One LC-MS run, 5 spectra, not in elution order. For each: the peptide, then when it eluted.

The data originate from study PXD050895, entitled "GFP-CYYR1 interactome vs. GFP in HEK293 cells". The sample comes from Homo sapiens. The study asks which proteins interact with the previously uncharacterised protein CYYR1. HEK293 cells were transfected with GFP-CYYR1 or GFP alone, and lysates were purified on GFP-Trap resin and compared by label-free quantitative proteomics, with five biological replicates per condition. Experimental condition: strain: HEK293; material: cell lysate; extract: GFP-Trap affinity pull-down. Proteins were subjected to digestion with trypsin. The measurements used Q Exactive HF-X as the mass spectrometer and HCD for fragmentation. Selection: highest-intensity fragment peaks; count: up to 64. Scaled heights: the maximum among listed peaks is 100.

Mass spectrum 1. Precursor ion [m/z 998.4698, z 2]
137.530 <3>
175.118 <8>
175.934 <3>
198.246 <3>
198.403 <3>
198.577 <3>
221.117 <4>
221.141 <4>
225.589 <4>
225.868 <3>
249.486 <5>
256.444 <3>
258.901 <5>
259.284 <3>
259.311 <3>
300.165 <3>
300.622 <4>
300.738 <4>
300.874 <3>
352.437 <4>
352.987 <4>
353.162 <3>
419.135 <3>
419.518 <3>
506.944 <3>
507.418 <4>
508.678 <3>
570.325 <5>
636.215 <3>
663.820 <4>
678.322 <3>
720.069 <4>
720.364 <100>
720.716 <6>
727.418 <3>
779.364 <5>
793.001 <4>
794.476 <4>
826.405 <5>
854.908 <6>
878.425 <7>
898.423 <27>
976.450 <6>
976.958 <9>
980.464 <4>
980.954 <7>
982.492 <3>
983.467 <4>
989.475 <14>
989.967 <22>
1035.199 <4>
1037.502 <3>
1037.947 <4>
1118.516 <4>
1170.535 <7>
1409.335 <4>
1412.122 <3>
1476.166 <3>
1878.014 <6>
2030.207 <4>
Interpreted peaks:
ion	m/z
y1	175.12
y8	678.32
y9	779.36
y10	878.43
y12	1170.54
y13 2+	663.82
y14 2+	720.36
y17 2+	854.91
y18 2+	898.42
b8	826.41
b9	989.48
b10	1118.52
precursor-NH3 2+	989.97
First choice: AESGPDLRYEVTSGGGGTSR
Match probability: 0.99
Recorded at 38.6 min

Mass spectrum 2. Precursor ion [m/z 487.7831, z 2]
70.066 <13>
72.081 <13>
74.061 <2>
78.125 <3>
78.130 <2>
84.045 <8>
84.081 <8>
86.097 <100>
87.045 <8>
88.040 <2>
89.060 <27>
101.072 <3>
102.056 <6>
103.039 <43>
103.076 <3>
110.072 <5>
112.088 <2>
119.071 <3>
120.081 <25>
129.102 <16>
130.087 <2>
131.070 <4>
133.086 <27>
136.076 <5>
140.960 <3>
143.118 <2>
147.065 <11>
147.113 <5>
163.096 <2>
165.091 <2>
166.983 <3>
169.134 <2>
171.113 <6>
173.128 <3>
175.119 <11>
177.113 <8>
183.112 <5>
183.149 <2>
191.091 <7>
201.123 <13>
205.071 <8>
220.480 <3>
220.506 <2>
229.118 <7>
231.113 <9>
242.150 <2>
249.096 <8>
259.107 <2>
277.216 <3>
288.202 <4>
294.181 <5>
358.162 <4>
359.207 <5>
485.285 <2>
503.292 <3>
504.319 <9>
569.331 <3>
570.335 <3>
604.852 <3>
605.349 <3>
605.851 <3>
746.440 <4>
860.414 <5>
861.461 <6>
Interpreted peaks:
ion	m/z
y1	147.11
y2	294.18
y4	504.32
y6	746.44
y7	861.46
b2	229.12
b3	358.16
y1-H2O	129.10
y1-NH3	130.09
a2	201.12
imm(P)	70.07
imm(E-H2O)	84.05
imm(K-NH3)	84.08
imm(L/I)	86.10
imm(D)	88.04
imm(E)	102.06
imm(F)	120.08
First choice: LDELPIFK
Match probability: 0.99
Recorded at 69.2 min

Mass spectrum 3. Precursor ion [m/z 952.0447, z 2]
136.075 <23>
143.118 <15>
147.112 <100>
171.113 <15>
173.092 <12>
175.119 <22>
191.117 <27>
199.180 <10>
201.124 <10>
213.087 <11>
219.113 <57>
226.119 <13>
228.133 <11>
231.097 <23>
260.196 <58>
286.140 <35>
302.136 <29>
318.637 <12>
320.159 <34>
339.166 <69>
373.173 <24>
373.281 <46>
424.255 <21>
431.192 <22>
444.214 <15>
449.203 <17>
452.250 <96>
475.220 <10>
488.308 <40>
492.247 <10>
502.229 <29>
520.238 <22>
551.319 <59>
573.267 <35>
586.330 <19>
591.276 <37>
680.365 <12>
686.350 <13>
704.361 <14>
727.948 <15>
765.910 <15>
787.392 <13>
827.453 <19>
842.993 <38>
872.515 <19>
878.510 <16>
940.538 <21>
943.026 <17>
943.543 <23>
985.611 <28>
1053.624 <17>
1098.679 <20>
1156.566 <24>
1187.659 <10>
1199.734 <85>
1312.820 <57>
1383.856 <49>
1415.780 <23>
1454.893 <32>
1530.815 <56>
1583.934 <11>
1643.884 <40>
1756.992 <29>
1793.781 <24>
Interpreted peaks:
ion	m/z
y1	147.11
y2	260.20
y3	373.28
y4	488.31
y7	872.52
y8	985.61
y9	1098.68
y10	1199.73
y11	1312.82
y12	1383.86
y13	1454.89
y13 2+	727.95
y14	1583.93
y15 2+	842.99
y16 2+	878.51
b2	219.11
b3	320.16
b4	449.20
b5	520.24
b6	591.28
b7	704.36
b13	1415.78
b14	1530.82
b14 2+	765.91
b15	1643.88
b16	1756.99
b4-H2O	431.19
b5-H2O	502.23
b6-H2O	573.27
b7-H2O	686.35
b8-H2O	787.39
a2	191.12
a5	492.25
precursor-NH3 2+	943.54
internal-AT	173.09
internal-TE-H2O	213.09
internal-TE	231.10
internal-ATE	302.14
internal-ATEA	373.17
First choice: FATEAAITILRIDDLIK
Match probability: 0.99
Recorded at 90.2 min

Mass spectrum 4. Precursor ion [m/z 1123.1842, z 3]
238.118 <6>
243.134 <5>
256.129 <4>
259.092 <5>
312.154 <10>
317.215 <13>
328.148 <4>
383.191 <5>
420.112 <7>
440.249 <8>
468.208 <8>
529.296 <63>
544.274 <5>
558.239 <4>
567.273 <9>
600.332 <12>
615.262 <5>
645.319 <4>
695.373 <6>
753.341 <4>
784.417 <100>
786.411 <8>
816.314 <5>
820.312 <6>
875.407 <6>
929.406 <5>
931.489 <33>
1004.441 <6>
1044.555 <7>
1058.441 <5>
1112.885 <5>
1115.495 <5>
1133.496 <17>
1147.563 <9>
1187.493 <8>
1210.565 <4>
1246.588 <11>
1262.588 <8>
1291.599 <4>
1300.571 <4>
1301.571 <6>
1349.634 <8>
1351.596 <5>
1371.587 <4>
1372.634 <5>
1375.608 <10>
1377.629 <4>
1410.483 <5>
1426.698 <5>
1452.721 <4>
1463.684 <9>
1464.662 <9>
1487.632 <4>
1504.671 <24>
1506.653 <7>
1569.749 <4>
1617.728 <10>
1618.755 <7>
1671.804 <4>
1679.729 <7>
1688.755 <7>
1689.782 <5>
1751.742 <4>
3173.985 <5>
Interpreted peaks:
ion	m/z
y3	317.22
y5	529.30
y6	600.33
y8	784.42
y9	931.49
y10	1044.56
y11	1147.56
y12	1262.59
y13	1349.63
y14	1463.68
y16	1679.73
b5	544.27
b6	645.32
b8	875.41
b9	1004.44
b10	1133.50
b11	1246.59
b12	1375.61
b13	1504.67
b14	1617.73
b15	1688.76
y30-H2O 2+	1618.76
b10-H2O	1115.50
internal-PSA-H2O	238.12
internal-EL	243.13
internal-PSA	256.13
internal-EE	259.09
internal-PDV	312.15
internal-PET	328.15
internal-APDV	383.19
internal-PDVK	440.25
internal-PSAPD	468.21
internal-PETTE	558.24
internal-PSAPDV	567.27
First choice: IGFPETTEEELEEIASENSDCIFPSAPDVKA
Match probability: 0.99
Recorded at 104.5 min

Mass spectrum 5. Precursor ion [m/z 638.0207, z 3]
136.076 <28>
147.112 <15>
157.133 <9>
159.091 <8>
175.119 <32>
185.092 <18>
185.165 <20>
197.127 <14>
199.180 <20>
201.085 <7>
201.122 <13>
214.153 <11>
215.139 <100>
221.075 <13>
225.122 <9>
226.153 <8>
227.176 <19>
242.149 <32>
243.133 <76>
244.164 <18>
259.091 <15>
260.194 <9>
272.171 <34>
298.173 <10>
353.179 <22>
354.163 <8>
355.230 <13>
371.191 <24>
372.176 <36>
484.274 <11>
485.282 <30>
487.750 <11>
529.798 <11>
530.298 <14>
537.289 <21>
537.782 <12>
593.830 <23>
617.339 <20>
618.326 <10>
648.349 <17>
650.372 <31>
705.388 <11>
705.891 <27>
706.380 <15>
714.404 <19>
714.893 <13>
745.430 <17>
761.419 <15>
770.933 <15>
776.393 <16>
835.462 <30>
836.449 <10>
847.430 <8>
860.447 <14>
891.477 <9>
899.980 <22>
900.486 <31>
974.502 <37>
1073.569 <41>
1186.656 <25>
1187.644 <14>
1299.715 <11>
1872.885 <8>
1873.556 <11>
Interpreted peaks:
ion	m/z
y1	175.12
y4	530.30
y5	617.34
y6	745.43
y7	860.45
y8	974.50
y8 2+	487.75
y9	1073.57
y9 2+	537.29
y10	1186.66
y10 2+	593.83
y11	1299.72
y11 2+	650.37
y12 2+	714.40
y13 2+	770.93
y14 2+	835.46
y15 2+	899.98
b2	243.13
b3	372.18
y12-H2O 2+	705.39
y12-NH3 2+	705.89
y15-NH3 2+	891.48
b2-H2O	225.12
b3-H2O	354.16
a2	215.14
internal-LI-CO	199.18
internal-LQ-CO	214.15
internal-LI	227.18
internal-LQ	242.15
internal-EE	259.09
internal-ELQ-H2O	353.18
internal-LQL	355.23
internal-ELQ	371.19
internal-ELQL	484.27
y15 2+ isotope	900.49
First choice: IEELQLIVNDKSQNLR
Match probability: 0.99
Recorded at 58.0 min